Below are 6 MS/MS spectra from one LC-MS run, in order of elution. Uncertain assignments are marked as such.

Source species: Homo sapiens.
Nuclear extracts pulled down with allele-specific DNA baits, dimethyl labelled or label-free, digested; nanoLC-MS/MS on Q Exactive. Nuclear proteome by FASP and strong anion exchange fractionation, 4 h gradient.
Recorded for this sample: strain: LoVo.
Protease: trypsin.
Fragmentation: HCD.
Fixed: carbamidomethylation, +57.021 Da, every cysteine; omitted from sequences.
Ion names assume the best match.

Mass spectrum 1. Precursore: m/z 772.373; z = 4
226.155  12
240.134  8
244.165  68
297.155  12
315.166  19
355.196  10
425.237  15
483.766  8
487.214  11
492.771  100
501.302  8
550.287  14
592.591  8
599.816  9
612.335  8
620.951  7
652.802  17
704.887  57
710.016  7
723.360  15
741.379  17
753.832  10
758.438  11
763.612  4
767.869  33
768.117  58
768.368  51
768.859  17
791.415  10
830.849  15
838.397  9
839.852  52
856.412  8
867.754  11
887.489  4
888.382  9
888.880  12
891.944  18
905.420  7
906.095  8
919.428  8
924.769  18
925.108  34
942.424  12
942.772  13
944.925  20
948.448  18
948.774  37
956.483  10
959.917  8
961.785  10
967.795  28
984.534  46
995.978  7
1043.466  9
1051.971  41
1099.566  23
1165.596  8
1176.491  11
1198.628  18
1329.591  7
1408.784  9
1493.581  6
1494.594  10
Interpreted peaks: 244.165 (y2 +PK), 501.302 (y4 +KE), 758.438 (y6 +KE), 887.489 (y7 +E), 984.534 (y8 +P), 492.771 (y8²⁺), 1099.566 (y9 +D), 550.287 (y9²⁺), 1198.628 (y10 +V), 599.816 (y10²⁺), 1408.784 (y12 +PI), 704.887 (y12²⁺), 891.944 (y16²⁺), 924.769 (y25³⁺), 967.795 (y26³⁺ +E), 315.166 (b3 +GKE), 487.214 (b5 +GD), 1176.491 (b11), 652.802 (b12²⁺ +K), 753.832 (b14²⁺ +SD), 839.852 (b16²⁺ +GD), 888.382 (b17²⁺ +P), 592.591 (b17³⁺), 944.925 (b18²⁺ +I), 1051.971 (b20²⁺ +VD), 905.420 (b25³⁺), 948.448 (b26³⁺ +E), 226.155 (y2-H2O), 355.196 (y3-H2O), 612.335 (y5-H2O), 483.766 (y8-H2O²⁺), 297.155 (b3-H2O), 942.424 (b9-H2O), 830.849 (b16-H2O²⁺), 1043.466 (b20-NH3²⁺), 767.869 (p-H2O⁴⁺), 768.117 (p-NH3⁴⁺), 425.237 (internal-DPIV), 741.379 (internal-PEKEKE), 768.368 (p-NH3⁴⁺ iso1), 888.880 (b17²⁺ iso1), 925.108 (y25³⁺ iso1), 948.774 (b26³⁺ iso1)
Match: GKEGDSEKESEKSDGDPIVDPEKEKEPK 99%
Calculated monoisotopic mass: 3085.4575 Da
Cleavages seen: 16 of 27
Measured neutral mass: 3085.463 Da
Residues whose order the peaks leave open: G1-K2, G4-D5, S6-E11, S13-D14, G15-D16, K23-E24, P27-K28

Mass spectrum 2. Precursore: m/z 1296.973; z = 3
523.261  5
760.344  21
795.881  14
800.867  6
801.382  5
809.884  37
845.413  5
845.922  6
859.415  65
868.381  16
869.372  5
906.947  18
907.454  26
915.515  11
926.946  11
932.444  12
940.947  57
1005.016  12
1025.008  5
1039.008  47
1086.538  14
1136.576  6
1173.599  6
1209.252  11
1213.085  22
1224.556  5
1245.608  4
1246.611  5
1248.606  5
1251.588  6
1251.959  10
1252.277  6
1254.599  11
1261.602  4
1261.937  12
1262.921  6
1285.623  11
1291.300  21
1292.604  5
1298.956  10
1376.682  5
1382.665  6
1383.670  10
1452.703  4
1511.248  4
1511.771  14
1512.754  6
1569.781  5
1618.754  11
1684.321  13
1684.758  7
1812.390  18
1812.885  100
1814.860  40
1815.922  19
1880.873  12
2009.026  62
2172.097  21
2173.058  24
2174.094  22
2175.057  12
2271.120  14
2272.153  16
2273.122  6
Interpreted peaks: 915.515 (y7), 1173.599 (y9 +EE), 1812.885 (y15), 906.947 (y15²⁺), 2009.026 (y17 +PV), 1005.016 (y17²⁺), 2172.097 (y18 +Y), 1086.538 (y18²⁺), 2271.120 (y19 +V), 1511.248 (y26²⁺), 1812.390 (y32²⁺), 523.261 (b5), 868.381 (b8 +TED), 1224.556 (b11 +KNN), 760.344 (b14²⁺ +ASH), 1618.754 (b15 +V), 809.884 (b15²⁺), 859.415 (b16²⁺ +V), 1880.873 (b17 +Y), 940.947 (b17²⁺), 1039.008 (b19²⁺ +PV), 2174.094 (b20 +P), 1285.623 (y10-NH3), 1245.608 (y21-NH3²⁺), 800.867 (b15-H2O²⁺), 801.382 (b15-NH3²⁺), 932.444 (b17-NH3²⁺), 1291.300 (p-NH3³⁺), 907.454 (y15²⁺ iso1)
Match: HQGTVTEDKNNASHVVYPVPGNLEEEEWVRPVMK 90%
Calculated monoisotopic mass: 3887.8901 Da
Cleavages seen: 12 of 33
Measured neutral mass: 3887.897 Da
Residues whose order the peaks leave open: H1-Q2, G3-V5, T6-D8, K9-N11, A12-H14, P18-V19, G21-E25, W28-K34

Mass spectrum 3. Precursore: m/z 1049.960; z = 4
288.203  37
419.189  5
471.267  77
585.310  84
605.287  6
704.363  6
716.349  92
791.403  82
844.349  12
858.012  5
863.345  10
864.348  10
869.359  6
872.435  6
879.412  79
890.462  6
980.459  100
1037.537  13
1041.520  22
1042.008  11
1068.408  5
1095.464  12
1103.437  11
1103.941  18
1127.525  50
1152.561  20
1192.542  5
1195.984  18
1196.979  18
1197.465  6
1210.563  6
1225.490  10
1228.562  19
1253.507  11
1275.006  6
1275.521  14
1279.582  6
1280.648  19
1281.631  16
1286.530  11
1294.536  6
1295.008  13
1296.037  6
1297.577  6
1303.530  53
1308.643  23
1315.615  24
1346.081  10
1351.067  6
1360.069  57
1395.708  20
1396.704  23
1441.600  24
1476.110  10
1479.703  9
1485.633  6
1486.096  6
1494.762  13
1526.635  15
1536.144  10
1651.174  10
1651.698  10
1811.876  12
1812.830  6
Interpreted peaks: 471.267 (y4), 585.310 (y5 +N), 716.349 (y6 +M), 879.412 (y7 +Y), 980.459 (y8 +T), 1127.525 (y9 +F), 1228.562 (y10 +T), 1315.615 (y11 +S), 1103.437 (b19²⁺), 1195.984 (b21²⁺ +GQ), 1275.006 (b23²⁺ +GT), 1303.530 (b24²⁺ +G), 869.359 (b24³⁺), 1360.069 (b25²⁺ +L), 1441.600 (b26²⁺ +Y), 1210.563 (y10-H2O), 1297.577 (y11-H2O), 1294.536 (b24-H2O²⁺), 1295.008 (b24-NH3²⁺), 1351.067 (b25-H2O²⁺), 1476.110 (b27-H2O²⁺), 1526.635 (b28-H2O²⁺), 1651.174 (b30-NH3²⁺), 1103.941 (b19²⁺ iso1)
Match: SQYDYTDHQNSSSYYSHAAGQGTGLYSTFTYMNPAQR 90%
Calculated monoisotopic mass: 4195.7879 Da
Cleavages seen: 13 of 36
Measured neutral mass: 4195.811 Da
Residues whose order the peaks leave open: S1-A19, G20-Q21, G22-T23, P34-R37

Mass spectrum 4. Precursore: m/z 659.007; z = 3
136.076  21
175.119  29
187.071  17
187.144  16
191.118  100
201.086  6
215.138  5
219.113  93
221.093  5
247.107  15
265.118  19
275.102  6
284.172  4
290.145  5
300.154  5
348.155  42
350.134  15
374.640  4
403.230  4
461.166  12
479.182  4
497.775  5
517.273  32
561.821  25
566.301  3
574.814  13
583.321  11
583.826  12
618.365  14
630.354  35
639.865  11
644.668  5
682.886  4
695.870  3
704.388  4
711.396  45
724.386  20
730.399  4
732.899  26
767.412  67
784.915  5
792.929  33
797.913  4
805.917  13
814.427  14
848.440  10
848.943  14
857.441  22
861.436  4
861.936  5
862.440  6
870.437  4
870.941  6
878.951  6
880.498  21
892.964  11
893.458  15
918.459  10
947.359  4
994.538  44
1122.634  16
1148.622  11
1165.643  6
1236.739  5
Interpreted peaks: 175.119 (y1 +R), 290.145 (y2 +D), 403.230 (y3 +L), 517.273 (y4 +N), 630.354 (y5 +L), 767.412 (y6 +H), 880.498 (y7 +I), 994.538 (y8 +N), 497.775 (y8²⁺), 1122.634 (y9 +K), 561.821 (y9²⁺), 618.365 (y10²⁺ +I), 682.886 (y11²⁺ +E), 711.396 (y12²⁺ +G), 792.929 (y13²⁺ +Y), 857.441 (y14²⁺ +E), 892.964 (y15²⁺ +A), 848.440 (y14-H2O²⁺), 848.943 (y14-NH3²⁺), 187.071 (internal-GE), 201.086 (internal-AE), 221.093 (internal-YG), 300.154 (internal-GEI), 350.134 (internal-EYG), 136.076 (immonium Y), 893.458 (y15²⁺ iso1)
Match: (+43.01)-FAEYGEIKNIHLNLDR 75% / FAEYGEIK(+43.01)NIHLNLDR 25%
Measured neutral mass: 1973.999 Da

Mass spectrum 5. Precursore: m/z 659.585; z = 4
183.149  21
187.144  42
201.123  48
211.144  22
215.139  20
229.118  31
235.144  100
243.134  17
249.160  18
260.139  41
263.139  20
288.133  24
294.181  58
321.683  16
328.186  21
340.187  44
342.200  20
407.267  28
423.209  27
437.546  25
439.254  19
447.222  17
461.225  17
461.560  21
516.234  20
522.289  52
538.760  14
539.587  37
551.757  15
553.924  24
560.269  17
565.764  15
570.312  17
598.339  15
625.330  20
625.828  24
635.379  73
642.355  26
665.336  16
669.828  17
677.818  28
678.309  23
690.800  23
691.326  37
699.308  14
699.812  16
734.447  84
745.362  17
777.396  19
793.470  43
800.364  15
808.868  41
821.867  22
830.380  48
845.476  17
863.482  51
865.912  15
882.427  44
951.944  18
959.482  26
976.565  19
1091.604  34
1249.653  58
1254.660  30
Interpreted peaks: 294.181 (y2 +FK), 407.267 (y3 +I), 522.289 (y4 +D), 635.379 (y5 +I), 734.447 (y6 +V), 863.482 (y7 +E), 976.565 (y8 +L), 1091.604 (y9 +D), 1254.660 (y10 +Y), 777.396 (y20³⁺), 437.546 (b11³⁺), 691.326 (b12²⁺ +A), 461.225 (b12³⁺), 830.380 (b14²⁺ +YD), 553.924 (b14³⁺), 845.476 (y7-H2O), 288.133 (b2-H2O), 821.867 (b14-NH3²⁺), 328.186 (internal-VID), 342.200 (internal-LEV), 461.560 (b12³⁺ iso1)
Match: (+43.01)-YVKNTHATTHNAYDLEVIDIFK 99%
Calculated monoisotopic mass: 2634.3078 Da
Cleavages seen: 11 of 21
Measured neutral mass: 2634.311 Da
Residues whose order the peaks leave open: Y1-V2, K3-N11, F21-K22

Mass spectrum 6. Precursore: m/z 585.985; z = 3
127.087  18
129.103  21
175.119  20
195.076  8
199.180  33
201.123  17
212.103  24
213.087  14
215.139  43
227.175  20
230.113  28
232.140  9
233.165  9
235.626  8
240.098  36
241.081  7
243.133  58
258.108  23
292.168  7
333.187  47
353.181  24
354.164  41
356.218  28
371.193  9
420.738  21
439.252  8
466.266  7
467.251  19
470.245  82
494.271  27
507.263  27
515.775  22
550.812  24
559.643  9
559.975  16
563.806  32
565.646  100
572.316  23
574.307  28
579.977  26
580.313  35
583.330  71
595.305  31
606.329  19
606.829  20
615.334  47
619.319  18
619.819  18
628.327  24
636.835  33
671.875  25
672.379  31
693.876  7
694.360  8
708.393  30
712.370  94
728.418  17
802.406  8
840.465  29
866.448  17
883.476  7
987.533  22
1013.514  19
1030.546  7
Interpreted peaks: 175.119 (y1 +R), 232.140 (y2 +G), 333.187 (y3 +T), 470.245 (y4 +H), 235.626 (y4²⁺), 583.330 (y5 +L), 292.168 (y5²⁺), 712.370 (y6 +E), 883.476 (y7 +K(+43.01)), 1030.546 (y8 +F), 515.775 (y8²⁺), 572.316 (y9²⁺ +L), 636.835 (y10²⁺ +E), 258.108 (b2 +QE), 371.193 (b3 +L), 694.360 (y6-H2O), 866.448 (y7-NH3), 1013.514 (y8-NH3), 507.263 (y8-NH3²⁺), 563.806 (y9-NH3²⁺), 628.327 (y10-NH3²⁺), 240.098 (b2-H2O), 241.081 (b2-NH3), 353.181 (b3-H2O), 354.164 (b3-NH3), 466.266 (b4-H2O), 467.251 (b4-NH3), 595.305 (b5-H2O), 708.393 (b6-H2O), 230.113 (a2), 579.977 (p-H2O³⁺), 580.313 (p-NH3³⁺), 199.180 (internal-LL-CO), 215.139 (internal-EL-CO), 227.175 (internal-LL), 243.133 (internal-EL), 356.218 (internal-ELL)
Match: QELLELFK(+43.01)ELHTGR 98%
Calculated monoisotopic mass: 1754.9315 Da
Cleavages seen: 12 of 13
Measured neutral mass: 1754.933 Da
Residues whose order the peaks leave open: Q1-E2